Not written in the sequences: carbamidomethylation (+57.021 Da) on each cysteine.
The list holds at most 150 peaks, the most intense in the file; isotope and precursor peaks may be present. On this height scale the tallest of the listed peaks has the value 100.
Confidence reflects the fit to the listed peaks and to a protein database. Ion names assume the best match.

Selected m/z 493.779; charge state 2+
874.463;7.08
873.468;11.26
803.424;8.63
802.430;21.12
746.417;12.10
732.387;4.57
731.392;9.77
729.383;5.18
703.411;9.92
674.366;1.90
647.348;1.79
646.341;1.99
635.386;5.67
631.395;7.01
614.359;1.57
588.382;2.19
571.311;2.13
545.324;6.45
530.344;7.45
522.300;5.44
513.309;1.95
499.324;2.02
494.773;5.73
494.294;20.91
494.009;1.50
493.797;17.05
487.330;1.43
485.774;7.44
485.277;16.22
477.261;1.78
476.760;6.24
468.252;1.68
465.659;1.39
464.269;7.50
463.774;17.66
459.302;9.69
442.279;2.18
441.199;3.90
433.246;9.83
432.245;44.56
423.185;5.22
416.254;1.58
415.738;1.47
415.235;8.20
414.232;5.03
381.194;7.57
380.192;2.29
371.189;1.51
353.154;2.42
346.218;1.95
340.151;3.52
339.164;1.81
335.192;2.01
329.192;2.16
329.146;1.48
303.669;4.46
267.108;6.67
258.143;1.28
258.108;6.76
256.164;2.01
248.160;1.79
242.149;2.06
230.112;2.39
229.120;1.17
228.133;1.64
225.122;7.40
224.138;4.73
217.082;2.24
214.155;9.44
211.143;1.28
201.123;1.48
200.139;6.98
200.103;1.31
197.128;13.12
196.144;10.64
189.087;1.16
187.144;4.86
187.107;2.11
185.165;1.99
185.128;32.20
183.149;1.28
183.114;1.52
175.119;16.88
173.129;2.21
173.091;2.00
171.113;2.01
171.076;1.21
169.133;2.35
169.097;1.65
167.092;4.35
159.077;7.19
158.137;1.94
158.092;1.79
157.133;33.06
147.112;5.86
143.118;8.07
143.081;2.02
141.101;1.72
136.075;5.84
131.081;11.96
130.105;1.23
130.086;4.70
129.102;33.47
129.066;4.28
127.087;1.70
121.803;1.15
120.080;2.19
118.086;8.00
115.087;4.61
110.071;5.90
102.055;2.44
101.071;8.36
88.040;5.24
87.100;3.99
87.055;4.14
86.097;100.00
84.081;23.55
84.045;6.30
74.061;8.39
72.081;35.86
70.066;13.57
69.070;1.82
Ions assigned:
ion	m/z
y1 +K	147.112
y2 +T	248.160
y3 +S	335.192
y4 +P	432.245
y5 +I	545.324
y6 +E	674.366
y7 +G	731.392
y8 +A	802.430
y9 +A	873.468
b2 +IA	185.128
b3 +A	256.164
y1-H2O	129.102
y1-NH3	130.086
y4-H2O	414.232
a2	157.133
internal AAG	200.103
internal AGE	258.108
internal AAGE	329.146
internal AGEI	371.189
imm(P)	70.066
imm(T)	74.061
imm(E-H2O)	84.045
imm(K-NH3)	84.081
imm(L/I)	86.097
imm(E)	102.055
imm(L/I) M+1	87.100
y1-H2O M+1	130.105
a2 M+1	158.137
y4 M+1	433.246
y9 M+1	874.463
Proposed peptide: IAAGEIPSTK, probability 99%
PTMs: none; Theoretical neutral mass: 985.5444 Da; Matched intensity: 46%

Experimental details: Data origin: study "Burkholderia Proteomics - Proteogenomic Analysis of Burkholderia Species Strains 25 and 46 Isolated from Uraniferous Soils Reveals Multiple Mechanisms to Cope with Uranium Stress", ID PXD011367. Taxon: Burkholderia sp. H5.7(2011). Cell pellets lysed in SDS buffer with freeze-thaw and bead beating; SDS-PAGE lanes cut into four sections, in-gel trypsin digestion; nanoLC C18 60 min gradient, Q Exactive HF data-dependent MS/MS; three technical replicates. Sample conditions: strain: SRS-46; genome: SAMN08567954; material: cells; treatment: uranyl nitrate; dose: 1000 µM uranium; time: 1 day; medium: 4 M medium with 0.04% yeast extract. Proteins were cut into peptides with trypsin.